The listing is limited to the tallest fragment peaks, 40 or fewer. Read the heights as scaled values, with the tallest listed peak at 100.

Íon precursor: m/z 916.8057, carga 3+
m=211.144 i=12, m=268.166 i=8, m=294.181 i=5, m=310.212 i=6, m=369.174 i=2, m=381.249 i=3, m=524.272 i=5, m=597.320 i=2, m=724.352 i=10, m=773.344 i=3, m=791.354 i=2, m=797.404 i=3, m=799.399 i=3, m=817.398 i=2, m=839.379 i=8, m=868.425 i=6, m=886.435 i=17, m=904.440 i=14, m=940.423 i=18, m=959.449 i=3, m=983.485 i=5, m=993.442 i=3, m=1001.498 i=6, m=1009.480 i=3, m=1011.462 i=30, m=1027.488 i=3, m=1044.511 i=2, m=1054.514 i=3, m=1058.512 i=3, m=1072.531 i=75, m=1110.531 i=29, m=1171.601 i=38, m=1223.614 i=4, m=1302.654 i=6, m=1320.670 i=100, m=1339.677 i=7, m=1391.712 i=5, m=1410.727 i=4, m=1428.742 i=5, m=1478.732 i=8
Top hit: IPGVDFSTSPAVVSAPIVATDAETEFK
Conf.: 98%
Next best: none in contention
PTMs: none | Monoisotopic mass: 2747.3905 Da | Cleavages seen: 17 of 26 | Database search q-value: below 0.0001 | Taxon: Sordaria macrospora | Neutral mass: 2747.395 Da | Stretches of unproven order: I1-P2, V4-S9, A22-E23, T24-E25, F26-K27
Identified fragments: b2 (211.14); b3 (268.17); y2 (294.18); internal-PIV (310.21); internal-PGVD (369.17); internal-APIV (381.25); y4 (524.27); internal-PIVATD (597.32); y6 (724.35); b8-18 (799.40); y7 (839.38); b9-18 (886.44); b9 (904.44); y8 (940.42); b10-18 (983.49); b10 (1001.50); y9 (1011.46); b11-18 (1054.51); b11 (1072.53); y10 (1110.53); b12 (1171.60); y11 (1223.61); y12-18 (1302.65); y12 (1320.67); y13 (1391.71); b15-18 (1410.73); b15 (1428.74); y14 (1478.73)

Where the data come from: This sample is of Sordaria macrospora origin. Experimental condition: strain: R19027 (wild type); genotype: wild type; genome: PRJNA391581; material: mycelium; time: 7 days; medium: BMM liquid medium; method: trypsin digestion, pH 8. Proteins were subjected to digestion with trypsin.